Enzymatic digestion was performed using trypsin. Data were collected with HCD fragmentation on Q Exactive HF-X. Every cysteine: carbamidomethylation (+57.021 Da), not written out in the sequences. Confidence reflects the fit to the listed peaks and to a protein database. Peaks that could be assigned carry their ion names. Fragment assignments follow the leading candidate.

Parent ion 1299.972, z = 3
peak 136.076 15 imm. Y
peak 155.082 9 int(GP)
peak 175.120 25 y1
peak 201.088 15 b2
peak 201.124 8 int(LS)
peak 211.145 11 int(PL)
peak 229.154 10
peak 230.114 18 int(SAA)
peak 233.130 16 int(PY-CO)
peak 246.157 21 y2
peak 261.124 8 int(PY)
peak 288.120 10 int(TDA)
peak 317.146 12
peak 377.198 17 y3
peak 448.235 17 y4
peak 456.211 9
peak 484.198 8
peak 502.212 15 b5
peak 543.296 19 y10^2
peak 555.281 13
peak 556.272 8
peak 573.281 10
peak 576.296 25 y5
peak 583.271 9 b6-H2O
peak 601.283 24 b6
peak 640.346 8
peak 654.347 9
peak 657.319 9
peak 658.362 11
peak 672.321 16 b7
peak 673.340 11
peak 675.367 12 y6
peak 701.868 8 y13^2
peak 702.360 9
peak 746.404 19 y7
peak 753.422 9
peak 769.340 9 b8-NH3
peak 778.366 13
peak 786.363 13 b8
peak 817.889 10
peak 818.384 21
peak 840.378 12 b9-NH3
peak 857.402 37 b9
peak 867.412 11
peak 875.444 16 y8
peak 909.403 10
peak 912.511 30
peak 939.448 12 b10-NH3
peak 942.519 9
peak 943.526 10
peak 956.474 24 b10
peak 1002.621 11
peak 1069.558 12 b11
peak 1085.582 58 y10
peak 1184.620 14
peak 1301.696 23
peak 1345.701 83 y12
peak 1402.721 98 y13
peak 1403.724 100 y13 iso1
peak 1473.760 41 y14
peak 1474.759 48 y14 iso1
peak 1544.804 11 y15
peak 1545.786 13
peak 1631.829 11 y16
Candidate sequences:
  AEVSDVANAVLDYTDAVMLSAESAAGPYPLEAVQAMAR picked at isotope +2 [almost certain]
PTMs: none; Elemental formula: C168H267N43O59S2; Share of listed intensity explained: 75%; Precursor neutral mass: 3896.894 Da (M+2 peak)